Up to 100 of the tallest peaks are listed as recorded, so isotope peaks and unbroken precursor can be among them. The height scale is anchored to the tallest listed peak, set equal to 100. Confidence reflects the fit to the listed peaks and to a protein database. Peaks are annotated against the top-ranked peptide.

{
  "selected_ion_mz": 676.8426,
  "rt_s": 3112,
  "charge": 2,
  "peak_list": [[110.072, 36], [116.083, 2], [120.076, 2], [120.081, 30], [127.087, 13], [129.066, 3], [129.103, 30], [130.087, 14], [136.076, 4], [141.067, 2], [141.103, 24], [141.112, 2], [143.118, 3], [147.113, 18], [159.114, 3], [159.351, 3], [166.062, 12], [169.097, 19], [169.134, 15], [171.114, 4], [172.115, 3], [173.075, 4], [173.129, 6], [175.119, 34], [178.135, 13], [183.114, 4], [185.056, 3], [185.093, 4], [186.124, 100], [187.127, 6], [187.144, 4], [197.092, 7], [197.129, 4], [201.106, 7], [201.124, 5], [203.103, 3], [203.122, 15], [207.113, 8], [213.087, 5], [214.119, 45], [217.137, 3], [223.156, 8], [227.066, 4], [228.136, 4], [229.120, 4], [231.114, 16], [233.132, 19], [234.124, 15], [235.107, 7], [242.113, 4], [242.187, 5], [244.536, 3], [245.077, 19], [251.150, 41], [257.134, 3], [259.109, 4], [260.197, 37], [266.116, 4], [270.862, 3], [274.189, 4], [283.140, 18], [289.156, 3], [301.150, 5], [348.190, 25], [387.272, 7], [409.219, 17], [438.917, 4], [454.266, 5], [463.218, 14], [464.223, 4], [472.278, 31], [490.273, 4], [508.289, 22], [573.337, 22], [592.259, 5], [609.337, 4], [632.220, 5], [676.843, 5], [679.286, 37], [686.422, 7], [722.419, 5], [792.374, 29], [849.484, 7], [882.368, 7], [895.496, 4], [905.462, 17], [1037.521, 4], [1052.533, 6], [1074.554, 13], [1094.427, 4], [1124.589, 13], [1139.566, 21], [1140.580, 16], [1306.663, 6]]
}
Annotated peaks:
Imm-F 120.081
y1-18 129.103
y1-17 130.087
y1 147.113
a2 186.124
a2 M+1 187.127
b2-17 197.092
b2 214.119
b3-18 283.140
b3 301.150
y4 348.190
y5 463.218
y5 M+1 464.223
y6 592.259
p^2 676.843
y7 679.286
y8 792.374
y9 905.462
y10 1052.533
y11 1139.566
Ranked matches:
  NVSFLLSEDGSGK | firm
Modifications: none | Molecular formula: C58H93N15O22 | Calculated monoisotopic mass: 1351.6620 Da | Mass error: +6.4 ppm | Bonds covered: 9 of 12 | From protein: Hexokinase-1 (HK1, P19367) | Protein positions: 887-899 | Protein's organism: Homo sapiens | Measured neutral mass: 1351.671 Da | Residues whose order the peaks leave open: N1-V2, G10-G12

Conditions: Organism(s): Homo sapiens. Ions fragmented via HCD.